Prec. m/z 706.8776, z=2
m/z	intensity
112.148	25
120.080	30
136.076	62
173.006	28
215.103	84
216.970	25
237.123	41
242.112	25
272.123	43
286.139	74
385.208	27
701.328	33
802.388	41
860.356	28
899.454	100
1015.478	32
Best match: AAEILLTSPNGGNR
ID confidence: strong, 90%
PTMs: none
Elemental formula: C59H101N19O21
Intensity explained: 31%
Neutral mass: 1411.741 Da
Stretches of unproven order: A1-E3, S8-R14
Peak identities:
ion	m/z
b3	272.123
int. TSP	286.139
b4	385.208
y7	701.328
y8	802.388

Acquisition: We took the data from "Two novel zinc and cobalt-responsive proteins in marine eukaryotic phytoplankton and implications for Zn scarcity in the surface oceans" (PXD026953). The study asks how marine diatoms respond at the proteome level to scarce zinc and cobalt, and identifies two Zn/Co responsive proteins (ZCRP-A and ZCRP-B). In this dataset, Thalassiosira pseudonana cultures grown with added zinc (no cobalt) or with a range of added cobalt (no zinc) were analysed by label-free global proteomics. Conditions of this sample: organism: Thalassiosira pseudonana; strain: CCMP1335; material: whole cells; treatment: zinc added (no cobalt); time: log phase; medium: EDTA-buffered trace metal seawater medium. The protein sample was treated with trypsin for digestion. MS instrument: Q Exactive.